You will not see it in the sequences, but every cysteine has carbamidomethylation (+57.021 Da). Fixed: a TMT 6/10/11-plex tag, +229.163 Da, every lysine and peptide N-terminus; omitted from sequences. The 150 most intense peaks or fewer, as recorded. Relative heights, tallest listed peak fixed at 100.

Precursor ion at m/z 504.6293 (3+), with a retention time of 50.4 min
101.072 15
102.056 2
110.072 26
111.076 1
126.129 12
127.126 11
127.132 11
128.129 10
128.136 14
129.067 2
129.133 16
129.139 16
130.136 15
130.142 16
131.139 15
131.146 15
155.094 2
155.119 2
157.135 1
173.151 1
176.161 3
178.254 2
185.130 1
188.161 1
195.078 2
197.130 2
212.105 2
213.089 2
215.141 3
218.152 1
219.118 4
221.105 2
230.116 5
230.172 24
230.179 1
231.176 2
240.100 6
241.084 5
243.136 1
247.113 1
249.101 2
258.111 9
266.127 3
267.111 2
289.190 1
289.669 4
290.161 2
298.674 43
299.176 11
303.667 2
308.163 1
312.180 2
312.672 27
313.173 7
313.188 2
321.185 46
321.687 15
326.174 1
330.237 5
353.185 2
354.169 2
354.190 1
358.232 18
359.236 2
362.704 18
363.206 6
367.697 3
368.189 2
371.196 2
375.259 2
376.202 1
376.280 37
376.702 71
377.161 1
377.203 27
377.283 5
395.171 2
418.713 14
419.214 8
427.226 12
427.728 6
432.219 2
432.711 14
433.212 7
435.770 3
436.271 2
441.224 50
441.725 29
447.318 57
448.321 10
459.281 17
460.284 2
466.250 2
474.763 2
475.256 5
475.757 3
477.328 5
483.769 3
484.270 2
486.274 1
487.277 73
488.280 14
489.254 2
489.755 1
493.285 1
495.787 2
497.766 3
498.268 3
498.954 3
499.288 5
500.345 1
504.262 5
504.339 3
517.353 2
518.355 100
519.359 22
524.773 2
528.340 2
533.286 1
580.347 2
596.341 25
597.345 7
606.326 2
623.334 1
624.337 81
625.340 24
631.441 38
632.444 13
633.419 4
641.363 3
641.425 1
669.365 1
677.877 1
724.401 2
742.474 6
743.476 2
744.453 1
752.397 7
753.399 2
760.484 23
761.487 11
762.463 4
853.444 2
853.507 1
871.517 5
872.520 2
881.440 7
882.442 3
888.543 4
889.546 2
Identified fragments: 376.28: y1+ +K | 447.32: y2+ +A | 518.36: y3+ +A | 631.44: y4+ +I | 760.48: y5+ +E | 888.54: y6+ +Q | 358.23: b1+ +Q | 487.28: b2+ +E | 624.34: b3+ +H | 312.67: b3++ | 752.40: b4+ +Q | 376.70: b4++ | 881.44: b5+ +E | 441.22: b5++ | 497.77: b6++ +I | 533.29: b7++ +A | 500.35: y3-H2O+ | 742.47: y5-H2O+ | 871.52: y6-NH3+ | 435.77: y6-H2O++ | 606.33: b3-H2O+ | 303.67: b3-H2O++ | 367.70: b4-H2O++ | 368.19: b4-NH3++ | 432.22: b5-H2O++ | 432.71: b5-NH3++ | 489.25: b6-NH3++ | 524.77: b7-NH3++ | 330.24: a1+ | 459.28: a2+ | 596.34: a3+ | 724.40: a4+ | 853.44: a5+ | 498.95: precursor-NH3+++ | 157.14: IA-CO internal | 185.13: IA internal | 215.14: EI-CO internal | 230.12: QE-CO internal | 240.10: QE-H2O internal | 243.14: EI internal | 249.10: EH-H2O internal | 258.11: QE internal | 266.13: HQ internal | 267.11: EH internal | 353.19: QEI-H2O internal | 371.20: QEI internal | 377.16: EHQ-H2O internal | 395.17: EHQ internal | 101.07: imm Q | 102.06: imm E | 110.07: imm H | 230.17: intact tag | 126.13: reporter | 127.13: reporter | 127.13: reporter | 128.13: reporter | 128.14: reporter | 129.13: reporter | 129.14: reporter | 130.14: reporter | 130.14: reporter | 131.14: reporter | 131.15: reporter | 111.08: imm H M+1 | 231.18: intact tag M+1 | 313.17: b3++ M+1 | 359.24: b1+ M+1 | 377.20: b4++ M+1 | 433.21: b5-NH3++ M+1 | 436.27: y6-H2O++ M+1 | 441.73: b5++ M+1 | 448.32: y2+ M+1 | 460.28: a2+ M+1 | 488.28: b2+ M+1 | 489.76: b6-NH3++ M+1 | 498.27: b6++ M+1 | 499.29: precursor-NH3+++ M+1 | 519.36: y3+ M+1 | 597.35: a3+ M+1 | 625.34: b3+ M+1 | 632.44: y4+ M+1 | 743.48: y5-H2O+ M+1 | 753.40: b4+ M+1 | 761.49: y5+ M+1 | 872.52: y6-NH3+ M+1 | 882.44: b5+ M+1 | 889.55: y6+ M+1
Proposed peptide: QEHQEIAAK (0.99)
Modified residues: only the fixed ones
Formula: C60[13C]8H112N16[15N]2O20
Calculated mass: 1510.8509 Da
Intensity explained: 80%
Protein: Nuclease SbcCD subunit C (Dhaf_0760, B8FW38)
Protein positions: 744-752
Order not shown by the fragments: none

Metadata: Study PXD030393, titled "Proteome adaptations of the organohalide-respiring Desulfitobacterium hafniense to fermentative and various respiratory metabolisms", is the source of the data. Organism of origin: Desulfitobacterium hafniense DCB-2. Experimental condition: strain: DCB-2; material: cells; extract: OFF-Gel peptide fraction; fraction: 05. Digest: trypsin. Instrument: Orbitrap Fusion Lumos; fragmentation: HCD.